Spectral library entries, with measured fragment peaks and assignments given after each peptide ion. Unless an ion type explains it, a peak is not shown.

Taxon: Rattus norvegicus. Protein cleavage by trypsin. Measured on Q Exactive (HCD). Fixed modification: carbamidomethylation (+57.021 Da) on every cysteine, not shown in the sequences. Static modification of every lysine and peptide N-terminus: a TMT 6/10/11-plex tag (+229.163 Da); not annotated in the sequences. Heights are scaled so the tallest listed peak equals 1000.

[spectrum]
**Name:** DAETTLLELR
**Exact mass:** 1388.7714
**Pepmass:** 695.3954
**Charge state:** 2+
| 102.055 | 45 | = imm(E);
| 112.087 | 63 | = imm(R-NH3);
| 158.092 | 255 | = y1-NH3;
| 175.119 | 868 | = y1;
| 215.139 | 65 | = int(TL);
| 227.175 | 45 | = int(LL);
| 230.170 | 566 | = tag ion;
| 243.134 | 51 | = int(LE);
| 271.176 | 203 | = y2-NH3;
| 288.203 | 1000 | = y2;
| 345.197 | 466 | = b1;
| 388.238 | 60 | = a2;
| 400.216 | 41 | = y3-NH3;
| 416.232 | 82 | = b2;
| 517.284 | 59 | = a3;
| 545.277 | 285 | = b3;
| 646.323 | 161 | = b4;
| 686.383 | 80 | = parent-H2O(2+);
| 719.381 | 45 | = a5;
| 729.361 | 230 | = b5-H2O;
| 744.455 | 46 | = y6;
| 747.372 | 474 | = b5;
| 832.455 | 56 | = a6;
| 842.440 | 65 | = b6-H2O;
| 845.509 | 178 | = y7;
| 860.457 | 440 | = b6;
| 973.539 | 328 | = b7;
| 1045.586 | 484 | = y9;
| 1102.583 | 343 | = b8
Posterior probability: 99%

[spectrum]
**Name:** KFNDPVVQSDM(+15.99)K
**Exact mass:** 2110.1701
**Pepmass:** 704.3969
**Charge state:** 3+
| 169.133 | 38 | = int(PV-CO);
| 197.128 | 27 | = int(PV);
| 228.133 | 12 | = int(VQ);
| 230.170 | 340 | = tag ion;
| 294.217 | 32 | = b1(2+);
| 376.275 | 124 | = y1;
| 424.773 | 121 | = b3(2+);
| 459.312 | 244 | = y2-CH4SO;
| 473.280 | 31 | = b4-H2O(2+);
| 482.286 | 1000 | = b4(2+);
| 523.310 | 48 | = y2;
| 530.812 | 208 | = b5(2+);
| 559.432 | 15 | = a1;
| 571.835 | 29 | = b6-NH3(2+);
| 574.338 | 59 | = y3-CH4SO;
| 580.346 | 247 | = b6(2+);
| 587.427 | 61 | = b1;
| 629.880 | 49 | = b7(2+);
| 661.371 | 163 | = y4-CH4SO;
| 693.909 | 40 | = b8(2+);
| 725.368 | 34 | = y4;
| 734.497 | 15 | = b2;
| 789.428 | 144 | = y5-CH4SO;
| 848.538 | 44 | = b3;
| 888.495 | 108 | = y6-CH4SO;
| 946.540 | 15 | = b4-NH3;
| 963.565 | 181 | = b4;
| 1084.619 | 126 | = y8-CH4SO;
| 1131.690 | 30 | = a6;
| 1159.681 | 40 | = b6
Posterior probability: 99%

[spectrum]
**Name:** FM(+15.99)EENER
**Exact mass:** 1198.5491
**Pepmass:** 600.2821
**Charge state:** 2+
| 102.055 | 43 | = imm(E);
| 112.087 | 35 | = imm(R-NH3);
| 158.092 | 39 | = y1-NH3;
| 175.119 | 233 | = y1;
| 230.170 | 178 | = tag ion;
| 287.135 | 12 | = y2-NH3;
| 304.161 | 20 | = y2;
| 349.243 | 309 | = a1;
| 377.238 | 66 | = b1;
| 401.177 | 28 | = y3-NH3;
| 418.204 | 51 | = y3;
| 460.275 | 38 | = b2-CH4SO;
| 524.273 | 14 | = b2;
| 547.244 | 45 | = y4;
| 568.282 | 1000 | = parent-CH4SO(2+);
| 589.317 | 56 | = b3-CH4SO;
| 591.276 | 12 | = parent-H2O(2+);
| 653.316 | 18 | = b3;
| 658.279 | 80 | = y5-H2O;
| 676.287 | 28 | = y5;
| 718.360 | 72 | = b4-CH4SO;
| 759.326 | 69 | = y6-CH4SO;
| 782.359 | 15 | = b4;
| 832.403 | 65 | = b5-CH4SO;
| 896.403 | 13 | = b5;
| 961.445 | 39 | = b6-CH4SO
Posterior probability: 99%

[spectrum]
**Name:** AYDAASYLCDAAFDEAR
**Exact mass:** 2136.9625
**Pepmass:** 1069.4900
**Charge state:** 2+
| 120.081 | 88 | = imm(F);
| 136.076 | 162 | = imm(Y);
| 158.092 | 159 | = y1-NH3;
| 175.119 | 463 | = y1;
| 229.129 | 100 | = y2-NH3;
| 230.170 | 825 | = tag ion;
| 245.077 | 53 | = int(DE);
| 246.156 | 574 | = y2;
| 263.103 | 49 | = int(FD);
| 273.212 | 327 | = a1;
| 276.065 | 69 | = int(CD);
| 301.207 | 541 | = b1;
| 347.102 | 74 | = int(CDA);
| 357.188 | 58 | = y3-H2O;
| 375.198 | 719 | = y3;
| 389.149 | 56 | = int(LCD);
| 436.276 | 104 | = a2;
| 464.271 | 205 | = b2;
| 490.225 | 60 | = y4;
| 579.297 | 1000 | = b3;
| 637.293 | 54 | = y5;
| 650.334 | 307 | = b4;
| 693.378 | 61 | = a5;
| 708.331 | 57 | = y6;
| 721.371 | 289 | = b5;
| 779.368 | 713 | = y7;
| 790.395 | 105 | = b6-H2O;
| 808.404 | 244 | = b6;
| 894.392 | 71 | = y8;
| 943.470 | 60 | = a7;
| 953.455 | 80 | = b7-H2O;
| 954.458 | 93 | = b7-H2O 13C;
| 971.466 | 181 | = b7;
| 1054.425 | 65 | = y9;
| 1084.549 | 133 | = b8;
| 1167.512 | 74 | = y10;
| 1168.513 | 93 | = y10 13C;
| 1359.609 | 108 | = b10;
| 1417.604 | 80 | = y12;
| 1488.637 | 49 | = y13;
| 1559.679 | 151 | = y14
Posterior probability: 99%